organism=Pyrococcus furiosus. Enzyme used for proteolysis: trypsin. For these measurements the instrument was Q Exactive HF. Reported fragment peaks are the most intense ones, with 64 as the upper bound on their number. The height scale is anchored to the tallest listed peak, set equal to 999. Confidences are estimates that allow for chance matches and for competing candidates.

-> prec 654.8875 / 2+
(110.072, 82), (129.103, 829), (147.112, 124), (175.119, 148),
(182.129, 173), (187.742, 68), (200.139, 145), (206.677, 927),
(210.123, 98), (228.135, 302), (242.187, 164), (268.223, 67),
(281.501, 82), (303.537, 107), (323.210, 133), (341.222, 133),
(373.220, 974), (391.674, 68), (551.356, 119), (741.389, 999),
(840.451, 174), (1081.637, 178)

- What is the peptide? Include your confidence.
  1. QVLKVPGVDPTR	firm, 99%

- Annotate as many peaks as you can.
  175.119,y1
200.139,a2
210.123,b2-H2O
228.135,b2
242.187,internal LK
323.210,b3-H2O
341.222,b3
373.220,y3
551.356,b5-NH3
741.389,y7
840.451,y8
1081.637,y10

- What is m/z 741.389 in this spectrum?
  The ion y7 gives the peak at m/z 741.389; it corresponds to the last 7 residues (PGVDPTR), charge 1+.

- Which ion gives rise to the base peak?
  m/z: 741.389 | Ion: y7 | Description: the last 7 residues (PGVDPTR), charge 1+

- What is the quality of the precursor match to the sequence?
  The expected m/z is 654.8853, making the error +3.3 ppm.